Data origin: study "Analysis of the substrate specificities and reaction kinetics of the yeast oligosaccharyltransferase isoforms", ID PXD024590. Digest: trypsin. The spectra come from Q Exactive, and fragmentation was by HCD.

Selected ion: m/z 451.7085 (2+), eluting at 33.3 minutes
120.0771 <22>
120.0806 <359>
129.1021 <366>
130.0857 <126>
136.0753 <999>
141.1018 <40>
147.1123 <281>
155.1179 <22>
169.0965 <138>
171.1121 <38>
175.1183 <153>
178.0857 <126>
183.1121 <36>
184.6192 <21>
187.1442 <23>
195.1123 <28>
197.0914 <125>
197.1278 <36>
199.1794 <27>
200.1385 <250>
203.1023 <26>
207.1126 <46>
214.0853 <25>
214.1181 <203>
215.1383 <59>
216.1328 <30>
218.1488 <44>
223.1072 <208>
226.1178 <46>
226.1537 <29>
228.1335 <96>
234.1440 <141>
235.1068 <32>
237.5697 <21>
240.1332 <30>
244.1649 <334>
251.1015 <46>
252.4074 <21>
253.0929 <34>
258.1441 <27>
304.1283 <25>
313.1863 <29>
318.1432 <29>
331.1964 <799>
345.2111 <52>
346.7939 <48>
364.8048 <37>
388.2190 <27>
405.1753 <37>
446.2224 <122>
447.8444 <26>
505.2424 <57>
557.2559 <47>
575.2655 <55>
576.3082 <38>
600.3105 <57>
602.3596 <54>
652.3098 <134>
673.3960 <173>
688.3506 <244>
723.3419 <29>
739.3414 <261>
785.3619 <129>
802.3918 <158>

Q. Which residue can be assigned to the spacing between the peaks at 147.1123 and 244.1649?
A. Gap: 97.0526 | Match: proline (P) | Residue mass: 97.0528

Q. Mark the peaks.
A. 147.1123 [y1+], 244.1649 [y2+], 345.2111 [y3+], 505.2424 [y4+], 652.3098 [y5+], 739.3414 [y6+], 251.1015 [b2+], 129.1021 [y1-H2O+], 130.0857 [y1-NH3+], 226.1537 [y2-H2O+], 318.1432 [y5-NH3++], 223.1072 [a2+], 120.0806 [imm. F], 136.0753 [imm. Y]

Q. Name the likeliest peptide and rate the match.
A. YSFC[+57.0215]TPK (prob. 99%)

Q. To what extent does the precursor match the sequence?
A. Calculation gives m/z 451.7075, hence an error of +2.3 ppm.

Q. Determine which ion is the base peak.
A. The signal at m/z 136.0753 corresponds to imm. Y, namely the immonium ion of tyrosine.

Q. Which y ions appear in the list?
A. y1, y2, y3, y4, y5 and y6.